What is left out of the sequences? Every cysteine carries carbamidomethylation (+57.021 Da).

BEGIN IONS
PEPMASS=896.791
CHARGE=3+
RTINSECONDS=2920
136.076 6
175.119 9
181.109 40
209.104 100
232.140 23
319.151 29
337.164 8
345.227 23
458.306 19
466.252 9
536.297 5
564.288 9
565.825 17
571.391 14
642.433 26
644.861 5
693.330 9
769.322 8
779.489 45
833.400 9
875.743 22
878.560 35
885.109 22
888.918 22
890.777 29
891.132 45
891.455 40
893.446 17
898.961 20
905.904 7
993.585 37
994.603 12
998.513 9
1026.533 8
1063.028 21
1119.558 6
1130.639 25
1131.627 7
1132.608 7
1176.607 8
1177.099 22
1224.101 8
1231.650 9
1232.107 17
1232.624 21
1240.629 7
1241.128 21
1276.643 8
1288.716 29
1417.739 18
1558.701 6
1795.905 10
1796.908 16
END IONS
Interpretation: HAQNLETVNTYEGTHDVHALILGR (confident, 99%)
Mods: none
Calculated mass: 2687.3416 Da
Explained intensity: 70%
Cleavages seen: 18 of 23
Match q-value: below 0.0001
Peak identities:
y1: 175.119
y2: 232.140
y3: 345.227
y4: 458.306
y5: 571.391
y6: 642.433
y7: 779.489
y8: 878.560
y9: 993.585
y10: 1130.639
y10 2+: 565.825
y12: 1288.716
y12 2+: 644.861
y13: 1417.739
y16: 1795.905
y18 2+: 998.513
y19 2+: 1063.028
y20 2+: 1119.558
y21 2+: 1176.607
y22 2+: 1240.629
b2: 209.104
b3: 337.164
b5: 564.288
b6: 693.330
b8: 893.446
b14: 1558.701
b16 2+: 905.904
y22-NH3 2+: 1232.107
b3-H2O: 319.151
a2: 181.109
a5: 536.297
p-H2O 3+: 890.777
immonium Y: 136.076
y22 2+ isotope: 1241.128
y16 isotope: 1796.908

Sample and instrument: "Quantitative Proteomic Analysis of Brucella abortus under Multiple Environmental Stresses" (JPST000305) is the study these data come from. Derived from Brucella abortus. Experimental condition: strain: 104-M; material: cells. Digestion was done with trypsin. Instrument | Q Exactive.